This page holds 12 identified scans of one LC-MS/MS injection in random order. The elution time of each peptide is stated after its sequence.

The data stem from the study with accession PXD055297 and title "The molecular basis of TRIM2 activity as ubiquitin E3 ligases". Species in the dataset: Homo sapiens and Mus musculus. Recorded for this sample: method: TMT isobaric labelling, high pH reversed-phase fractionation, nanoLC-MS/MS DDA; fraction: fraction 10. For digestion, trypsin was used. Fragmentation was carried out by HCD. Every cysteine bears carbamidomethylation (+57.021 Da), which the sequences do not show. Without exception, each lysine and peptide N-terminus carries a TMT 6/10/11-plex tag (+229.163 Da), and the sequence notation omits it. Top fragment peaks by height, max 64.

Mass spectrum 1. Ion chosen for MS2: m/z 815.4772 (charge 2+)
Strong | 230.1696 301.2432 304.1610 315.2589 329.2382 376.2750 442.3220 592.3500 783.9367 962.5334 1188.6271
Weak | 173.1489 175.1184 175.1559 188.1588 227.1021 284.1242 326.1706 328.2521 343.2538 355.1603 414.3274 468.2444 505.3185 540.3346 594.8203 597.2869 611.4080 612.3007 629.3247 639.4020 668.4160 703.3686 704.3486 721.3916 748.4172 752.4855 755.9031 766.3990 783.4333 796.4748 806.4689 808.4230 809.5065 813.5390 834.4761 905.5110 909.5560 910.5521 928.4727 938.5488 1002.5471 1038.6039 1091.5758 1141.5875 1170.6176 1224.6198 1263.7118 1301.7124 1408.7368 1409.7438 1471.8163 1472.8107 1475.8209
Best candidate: VIPEGALESEK, 99%
What each peak is:
m/z 227.10: int PE
m/z 230.17: whole tag
m/z 284.12: int PEG
m/z 301.24: a1+
m/z 329.24: b1+
m/z 355.16: int PEGA
m/z 376.28: y1+
m/z 414.33: a2+
m/z 442.32: b2+
m/z 468.24: int PEGAL
m/z 505.32: y2+
m/z 592.35: y3+
m/z 594.82: y9++
m/z 597.29: int PEGALE
m/z 668.42: b4+
m/z 721.39: y4+
m/z 796.47: b6+
m/z 806.47: precursor-H2O++
m/z 834.48: y5+
m/z 905.51: y6+
m/z 909.56: b7+
m/z 910.55: b7+ 13C
m/z 962.53: y7+
m/z 1038.60: b8+
m/z 1091.58: y8+
m/z 1170.62: y9-H2O+
m/z 1188.63: y9+
m/z 1301.71: y10+
Probably co-isolated: IM(ox)NVIGEPIDER [z=2] - y1+ 175.12, y2+ 304.16, y5+ 629.32, y8+ 928.47, b7+ 1002.55, y10+ 1141.59
Elution time: 59.7 minutes

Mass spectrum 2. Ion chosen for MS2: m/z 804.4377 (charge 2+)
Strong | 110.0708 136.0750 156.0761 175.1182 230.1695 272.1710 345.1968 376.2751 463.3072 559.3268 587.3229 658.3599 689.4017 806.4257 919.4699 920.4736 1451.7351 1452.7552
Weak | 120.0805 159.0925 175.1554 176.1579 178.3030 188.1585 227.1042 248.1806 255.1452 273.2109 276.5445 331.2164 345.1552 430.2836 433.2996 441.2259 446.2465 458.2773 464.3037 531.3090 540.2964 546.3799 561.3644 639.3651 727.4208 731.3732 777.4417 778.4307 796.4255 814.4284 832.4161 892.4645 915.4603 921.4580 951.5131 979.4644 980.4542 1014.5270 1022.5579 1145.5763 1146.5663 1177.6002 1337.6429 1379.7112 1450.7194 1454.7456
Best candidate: DLEAFNPESK, 99%
What each peak is:
m/z 120.08: imm. F
m/z 230.17: whole tag
m/z 345.20: b1+
m/z 376.28: y1+
m/z 430.28: a2+
m/z 458.28: b2+
m/z 463.31: y2+
m/z 559.33: a3+
m/z 587.32: b3+
m/z 658.36: b4+
m/z 689.40: y4+
m/z 919.47: b6+
m/z 1145.58: b8+
Elution time: 60.2 minutes

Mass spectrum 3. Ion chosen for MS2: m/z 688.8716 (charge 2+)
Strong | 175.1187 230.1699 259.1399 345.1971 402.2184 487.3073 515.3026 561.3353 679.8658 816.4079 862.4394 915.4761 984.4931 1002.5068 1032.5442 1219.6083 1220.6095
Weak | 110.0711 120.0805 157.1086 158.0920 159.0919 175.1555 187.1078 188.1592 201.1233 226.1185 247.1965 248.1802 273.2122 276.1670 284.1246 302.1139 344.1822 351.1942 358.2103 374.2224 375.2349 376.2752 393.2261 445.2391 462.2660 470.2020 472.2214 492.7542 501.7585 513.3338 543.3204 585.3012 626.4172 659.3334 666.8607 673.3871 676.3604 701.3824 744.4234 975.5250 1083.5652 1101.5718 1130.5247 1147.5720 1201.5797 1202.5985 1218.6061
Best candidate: DGIWDVSVTR, 99%
What each peak is:
m/z 157.11: y1-H2O+
m/z 158.09: y1-NH3+
m/z 159.09: imm. W
m/z 175.12: y1+
m/z 187.11: int VS
m/z 201.12: int VT
m/z 230.17: whole tag
m/z 259.14: y2-NH3+
m/z 276.17: y2+
m/z 302.11: int WD
m/z 345.20: b1+
m/z 358.21: y3-NH3+
m/z 374.22: a2+
m/z 375.23: y3+
m/z 402.22: b2+
m/z 445.24: y4-NH3+
m/z 462.27: y4+
m/z 472.22: int GIWD
m/z 487.31: a3+
m/z 515.30: b3+
m/z 543.32: y5-H2O+
m/z 561.34: y5+
m/z 659.33: y6-NH3+
m/z 673.39: a4+
m/z 676.36: y6+
m/z 679.87: precursor-H2O++
m/z 701.38: b4+
m/z 816.41: b5+
m/z 862.44: y7+
m/z 915.48: b6+
m/z 975.53: y8+
m/z 984.49: b7-H2O+
m/z 1002.51: b7+
m/z 1032.54: y9+
m/z 1083.57: b8-H2O+
m/z 1101.57: b8+
Elution time: 63.2 minutes

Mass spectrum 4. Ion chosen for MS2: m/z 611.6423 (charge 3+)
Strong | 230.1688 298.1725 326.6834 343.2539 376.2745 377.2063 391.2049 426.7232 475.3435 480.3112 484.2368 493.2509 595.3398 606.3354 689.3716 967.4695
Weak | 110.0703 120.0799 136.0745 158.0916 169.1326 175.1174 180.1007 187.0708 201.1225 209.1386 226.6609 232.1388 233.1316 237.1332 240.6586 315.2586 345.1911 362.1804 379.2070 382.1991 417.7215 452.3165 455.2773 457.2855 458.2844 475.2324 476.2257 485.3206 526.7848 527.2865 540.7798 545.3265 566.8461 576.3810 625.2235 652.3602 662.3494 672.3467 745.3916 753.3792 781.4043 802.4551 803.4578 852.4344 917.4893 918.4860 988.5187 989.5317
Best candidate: IHDGEADIM(ox)INFGR, 99%
What each peak is:
m/z 110.07: imm. H
m/z 120.08: imm. F
m/z 158.09: y1-NH3+
m/z 175.12: y1+
m/z 187.07: int GE
m/z 230.17: whole tag
m/z 232.14: y2+
m/z 240.66: b2++
m/z 298.17: b3++
m/z 315.26: a1+
m/z 326.68: b4++
m/z 343.25: b1+
m/z 362.18: y3-NH3+
m/z 379.21: y3+
m/z 382.20: b5-H2O++
m/z 391.20: b5++
m/z 417.72: b6-H2O++
m/z 426.72: b6++
m/z 452.32: a2+
m/z 475.23: b7-H2O++
m/z 476.23: y4-NH3+
m/z 480.31: b2+
m/z 484.24: b7++
m/z 493.25: y4+
m/z 540.78: b8++
m/z 595.34: b3+
m/z 606.34: y5+
m/z 652.36: b4+
m/z 689.37: y6-CH4SO+
m/z 753.38: y6+
m/z 781.40: b5+
m/z 802.46: y7-CH4SO+
m/z 803.46: y7-CH4SO+ 13C
m/z 852.43: b6+
m/z 967.47: b7+
m/z 988.52: y9-CH4SO+
Elution time: 58.4 minutes

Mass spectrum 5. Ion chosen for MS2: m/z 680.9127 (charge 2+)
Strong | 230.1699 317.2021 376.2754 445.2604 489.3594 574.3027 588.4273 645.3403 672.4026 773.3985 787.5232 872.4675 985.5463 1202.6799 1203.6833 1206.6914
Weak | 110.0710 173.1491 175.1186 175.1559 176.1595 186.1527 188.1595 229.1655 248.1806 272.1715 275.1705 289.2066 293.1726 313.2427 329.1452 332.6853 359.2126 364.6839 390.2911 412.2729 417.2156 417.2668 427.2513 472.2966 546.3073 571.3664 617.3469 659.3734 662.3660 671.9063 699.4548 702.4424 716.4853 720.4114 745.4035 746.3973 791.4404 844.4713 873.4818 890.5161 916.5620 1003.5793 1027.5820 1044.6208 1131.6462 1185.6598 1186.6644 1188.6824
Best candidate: SQEAQVLK, 99%
What each peak is:
m/z 230.17: whole tag
m/z 289.21: a1+
m/z 317.20: b1+
m/z 329.15: int QEA
m/z 376.28: y1+
m/z 417.27: a2+
m/z 427.25: b2-H2O+
m/z 445.26: b2+
m/z 489.36: y2+
m/z 546.31: a3+
m/z 574.30: b3+
m/z 588.43: y3+
m/z 617.35: a4+
m/z 645.34: b4+
m/z 671.91: precursor-H2O++
m/z 672.40: precursor-NH3++
m/z 699.45: y4-NH3+
m/z 716.49: y4+
m/z 745.40: a5+
m/z 773.40: b5+
m/z 787.52: y5+
m/z 844.47: a6+
m/z 872.47: b6+
m/z 916.56: y6+
m/z 985.55: b7+
m/z 1044.62: y7+
Elution time: 35.5 minutes

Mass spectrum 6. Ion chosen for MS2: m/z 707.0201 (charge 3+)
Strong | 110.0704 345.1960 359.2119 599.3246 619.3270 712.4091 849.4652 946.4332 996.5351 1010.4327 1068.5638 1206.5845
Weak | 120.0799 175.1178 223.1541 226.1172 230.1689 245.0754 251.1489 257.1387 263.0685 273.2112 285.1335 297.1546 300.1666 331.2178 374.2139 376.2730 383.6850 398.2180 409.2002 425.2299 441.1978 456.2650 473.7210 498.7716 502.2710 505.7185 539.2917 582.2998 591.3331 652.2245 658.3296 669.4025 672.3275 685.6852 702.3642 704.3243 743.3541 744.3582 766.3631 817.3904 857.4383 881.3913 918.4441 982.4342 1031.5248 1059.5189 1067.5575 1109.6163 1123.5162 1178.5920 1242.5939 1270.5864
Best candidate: EPYM(ox)DEIFHLPQAQR, 99%
What each peak is:
m/z 110.07: imm. H
m/z 120.08: imm. F
m/z 175.12: y1+
m/z 223.15: int HL-CO
m/z 226.12: int PQ
m/z 230.17: whole tag
m/z 245.08: int DE
m/z 251.15: int HL
m/z 257.14: int FH-CO
m/z 263.07: int M(ox)D
m/z 285.13: int FH
m/z 297.15: int PQA
m/z 300.17: y5++
m/z 331.22: a1+
m/z 359.21: b1+
m/z 374.21: y3+
m/z 398.22: int IFH
m/z 456.27: b2+
m/z 498.77: y8++
m/z 502.27: y4+
m/z 582.30: y5-NH3+
m/z 591.33: a3+
m/z 599.32: y5+
m/z 619.33: b3+
m/z 652.22: int PYM(ox)DE
m/z 685.69: precursor-CH4SO+++
m/z 702.36: b4-CH4SO+
m/z 704.32: b9++
m/z 712.41: y6+
m/z 766.36: b4+
m/z 817.39: b5-CH4SO+
m/z 849.47: y7+
m/z 881.39: b5+
m/z 946.43: b6-CH4SO+
m/z 982.43: a6+
m/z 996.54: y8+
m/z 1010.43: b6+
m/z 1059.52: b7-CH4SO+
m/z 1109.62: y9+
m/z 1123.52: b7+
m/z 1206.58: b8-CH4SO+
m/z 1242.59: a8+
m/z 1270.59: b8+
Elution time: 64.2 minutes

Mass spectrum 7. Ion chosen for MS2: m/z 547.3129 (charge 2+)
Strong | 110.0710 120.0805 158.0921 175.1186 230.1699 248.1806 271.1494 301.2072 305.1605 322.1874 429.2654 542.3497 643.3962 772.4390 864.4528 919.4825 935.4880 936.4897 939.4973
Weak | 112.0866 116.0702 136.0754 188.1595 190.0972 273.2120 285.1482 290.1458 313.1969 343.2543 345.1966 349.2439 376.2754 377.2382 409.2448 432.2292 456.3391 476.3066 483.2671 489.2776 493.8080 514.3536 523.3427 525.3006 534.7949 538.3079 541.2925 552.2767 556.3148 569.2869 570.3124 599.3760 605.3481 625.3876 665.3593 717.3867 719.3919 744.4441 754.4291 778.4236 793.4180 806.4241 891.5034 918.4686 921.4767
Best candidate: AQLTEFR, 99%
What each peak is:
m/z 112.09: imm. R-NH3
m/z 120.08: imm. F
m/z 158.09: y1-NH3+
m/z 175.12: y1+
m/z 230.17: whole tag
m/z 273.21: a1+
m/z 301.21: b1+
m/z 305.16: y2-NH3+
m/z 322.19: y2+
m/z 429.27: b2+
m/z 514.35: a3+
m/z 538.31: precursor-H2O++
m/z 542.35: b3+
m/z 552.28: y4+
m/z 625.39: b4-H2O+
m/z 643.40: b4+
m/z 665.36: y5+
m/z 744.44: a5+
m/z 754.43: b5-H2O+
m/z 772.44: b5+
m/z 793.42: y6+
Elution time: 43.2 minutes

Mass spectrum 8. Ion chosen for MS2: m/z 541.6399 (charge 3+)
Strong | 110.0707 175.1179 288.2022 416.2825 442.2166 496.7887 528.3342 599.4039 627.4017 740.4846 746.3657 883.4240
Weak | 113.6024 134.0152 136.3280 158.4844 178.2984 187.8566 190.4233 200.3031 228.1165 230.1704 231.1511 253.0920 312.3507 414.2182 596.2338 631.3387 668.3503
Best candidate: AGLGVLHDVEDIR, 99%
What each peak is:
m/z 110.07: imm. H
m/z 175.12: y1+
m/z 230.17: whole tag
m/z 253.09: int HD
m/z 288.20: y2+
m/z 442.22: y7++
m/z 496.79: b8++
m/z 528.33: b4+
m/z 599.40: a5+
m/z 627.40: b5+
m/z 631.34: y5+
m/z 668.35: b11++
m/z 740.48: b6+
m/z 746.37: y6+
m/z 883.42: y7+
Elution time: 66.8 minutes

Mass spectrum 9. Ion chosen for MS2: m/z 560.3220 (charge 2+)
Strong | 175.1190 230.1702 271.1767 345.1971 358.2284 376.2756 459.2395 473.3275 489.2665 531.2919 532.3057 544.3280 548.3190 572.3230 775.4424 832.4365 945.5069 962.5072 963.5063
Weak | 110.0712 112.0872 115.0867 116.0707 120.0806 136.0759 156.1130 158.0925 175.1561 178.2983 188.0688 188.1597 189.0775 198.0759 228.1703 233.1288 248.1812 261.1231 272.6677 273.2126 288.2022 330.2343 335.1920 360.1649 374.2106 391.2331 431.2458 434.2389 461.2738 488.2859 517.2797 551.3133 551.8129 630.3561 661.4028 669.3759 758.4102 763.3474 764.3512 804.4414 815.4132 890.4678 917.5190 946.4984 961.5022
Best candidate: DNIPYLR, 99%
What each peak is:
m/z 112.09: imm. R-NH3
m/z 136.08: imm. Y
m/z 158.09: y1-NH3+
m/z 175.12: y1+
m/z 230.17: whole tag
m/z 233.13: int PY-CO
m/z 261.12: int PY
m/z 271.18: y2-NH3+
m/z 288.20: y2+
m/z 345.20: b1+
m/z 431.25: a2+
m/z 434.24: y3-NH3+
m/z 459.24: b2+
m/z 531.29: y4-NH3+
m/z 544.33: a3+
m/z 548.32: y4+
m/z 551.31: precursor-H2O++
m/z 551.81: precursor-NH3++
m/z 572.32: b3+
m/z 661.40: y5+
m/z 669.38: b4+
m/z 775.44: y6+
m/z 804.44: a5+
m/z 815.41: b5-NH3+
m/z 832.44: b5+
Elution time: 52.7 minutes

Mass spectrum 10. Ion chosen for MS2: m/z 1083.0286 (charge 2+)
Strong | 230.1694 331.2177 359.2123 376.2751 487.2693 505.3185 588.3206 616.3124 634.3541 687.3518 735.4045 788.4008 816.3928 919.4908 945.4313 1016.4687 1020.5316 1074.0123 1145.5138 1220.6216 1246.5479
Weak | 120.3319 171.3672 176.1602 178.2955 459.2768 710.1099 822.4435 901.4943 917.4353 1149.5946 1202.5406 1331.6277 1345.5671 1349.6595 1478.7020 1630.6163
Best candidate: EQEAEEAETPSTEEK, 99%
What each peak is:
m/z 230.17: whole tag
m/z 331.22: a1+
m/z 359.21: b1+
m/z 376.28: y1+
m/z 459.28: a2+
m/z 487.27: b2+
m/z 505.32: y2+
m/z 588.32: a3+
m/z 616.31: b3+
m/z 634.35: y3+
m/z 687.35: b4+
m/z 735.40: y4+
m/z 788.40: a5+
m/z 816.39: b5+
m/z 822.44: y5+
m/z 901.49: y6-H2O+
m/z 917.44: a6+
m/z 919.49: y6+
m/z 945.43: b6+
m/z 1016.47: b7+
m/z 1020.53: y7+
m/z 1074.01: precursor-H2O++
m/z 1145.51: b8+
m/z 1149.59: y8+
m/z 1220.62: y9+
m/z 1246.55: b9+
m/z 1349.66: y10+
m/z 1478.70: y11+
Elution time: 29.2 minutes

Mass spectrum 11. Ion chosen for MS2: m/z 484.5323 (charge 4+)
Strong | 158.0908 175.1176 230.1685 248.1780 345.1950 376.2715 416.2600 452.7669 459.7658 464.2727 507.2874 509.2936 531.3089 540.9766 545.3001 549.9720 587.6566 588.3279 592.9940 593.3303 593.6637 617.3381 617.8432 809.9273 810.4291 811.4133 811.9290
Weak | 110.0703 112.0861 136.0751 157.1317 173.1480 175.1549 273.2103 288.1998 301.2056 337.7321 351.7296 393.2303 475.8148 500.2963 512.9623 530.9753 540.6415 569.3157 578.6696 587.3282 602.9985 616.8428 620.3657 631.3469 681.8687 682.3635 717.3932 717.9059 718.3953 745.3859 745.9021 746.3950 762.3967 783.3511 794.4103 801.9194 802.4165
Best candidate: DKTDKDEQIR, 99%
What each peak is:
m/z 112.09: imm. R-NH3
m/z 158.09: y1-NH3+
m/z 175.12: y1+
m/z 230.17: whole tag
m/z 288.20: y2+
m/z 345.20: b1+
m/z 351.73: b2++
m/z 416.26: y3+
m/z 459.77: b4++
m/z 464.27: b6+++
m/z 507.29: b7+++
m/z 509.29: y6++
m/z 530.98: y9+++
m/z 531.31: y9+++ 13C
m/z 545.30: y4+
m/z 549.97: b8+++
m/z 617.34: y8++
m/z 617.84: y8++ 13C
Elution time: 21.9 minutes

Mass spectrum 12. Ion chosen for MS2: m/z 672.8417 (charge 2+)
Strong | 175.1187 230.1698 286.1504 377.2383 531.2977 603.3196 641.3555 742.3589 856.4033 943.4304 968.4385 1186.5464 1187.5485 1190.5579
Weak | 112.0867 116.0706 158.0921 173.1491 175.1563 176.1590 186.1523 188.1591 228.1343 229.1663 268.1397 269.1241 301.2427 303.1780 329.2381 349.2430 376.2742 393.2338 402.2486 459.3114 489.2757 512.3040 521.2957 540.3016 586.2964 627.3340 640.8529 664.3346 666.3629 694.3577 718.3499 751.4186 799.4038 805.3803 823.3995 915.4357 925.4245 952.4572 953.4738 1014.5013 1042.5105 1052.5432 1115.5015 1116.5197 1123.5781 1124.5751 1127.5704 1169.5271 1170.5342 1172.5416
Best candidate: FYSDNSVQR, 99%
What each peak is:
m/z 112.09: imm. R-NH3
m/z 158.09: y1-NH3+
m/z 175.12: y1+
m/z 230.17: whole tag
m/z 286.15: y2-NH3+
m/z 303.18: y2+
m/z 349.24: a1+
m/z 377.24: b1+
m/z 402.25: y3+
m/z 489.28: y4+
m/z 512.30: a2+
m/z 540.30: b2+
m/z 586.30: y5-NH3+
m/z 603.32: y5+
m/z 627.33: b3+
m/z 664.33: precursor-NH3++
m/z 718.35: y6+
m/z 742.36: b4+
m/z 805.38: y7+
m/z 856.40: b5+
m/z 915.44: a6+
m/z 925.42: b6-H2O+
m/z 943.43: b6+
m/z 968.44: y8+
m/z 1042.51: b7+
Elution time: 33.5 minutes